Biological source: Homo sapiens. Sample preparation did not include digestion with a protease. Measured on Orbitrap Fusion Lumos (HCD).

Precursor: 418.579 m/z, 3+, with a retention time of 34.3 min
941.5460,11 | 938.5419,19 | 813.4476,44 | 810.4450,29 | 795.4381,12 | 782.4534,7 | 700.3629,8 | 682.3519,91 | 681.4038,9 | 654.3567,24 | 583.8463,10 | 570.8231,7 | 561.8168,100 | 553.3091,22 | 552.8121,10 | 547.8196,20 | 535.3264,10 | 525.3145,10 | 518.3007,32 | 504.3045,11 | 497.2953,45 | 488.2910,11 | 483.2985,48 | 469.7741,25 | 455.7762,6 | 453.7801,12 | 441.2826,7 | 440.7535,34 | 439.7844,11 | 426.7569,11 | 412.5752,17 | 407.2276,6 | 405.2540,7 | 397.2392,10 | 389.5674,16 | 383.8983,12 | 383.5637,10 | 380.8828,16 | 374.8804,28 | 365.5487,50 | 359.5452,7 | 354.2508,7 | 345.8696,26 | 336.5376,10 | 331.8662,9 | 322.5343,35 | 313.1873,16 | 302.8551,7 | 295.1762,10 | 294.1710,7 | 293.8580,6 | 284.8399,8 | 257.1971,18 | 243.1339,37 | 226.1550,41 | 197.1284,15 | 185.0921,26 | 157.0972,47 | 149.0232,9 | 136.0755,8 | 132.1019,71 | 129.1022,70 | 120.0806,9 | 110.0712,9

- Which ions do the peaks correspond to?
  561.8168 -> b10++, 682.3519 -> int PGREIE, 132.1019 -> y1, 157.0972 -> b3++, 497.2953 -> b9++, 813.4476 -> y7, 243.1339 -> y2-H2O, 440.7535 -> b8++, 185.0921 -> b2, 553.3091 -> b10-NH3++, 412.5752 -> prec-H2O+++, 313.1873 -> b3, 389.5674 -> y10+++, 795.4381 -> y7-H2O, 488.2910 -> b9-H2O++, 941.5460 -> y8, 583.8463 -> y10++, 295.1762 -> b3-H2O, 535.3264 -> y9++, 552.8121 -> b10-H2O++, 441.2826 -> b4, 354.2508 -> int PKK, 407.2276 -> y7++

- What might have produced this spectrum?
  SPKKPGREIEL
Certainty: 99%
Next best: nothing close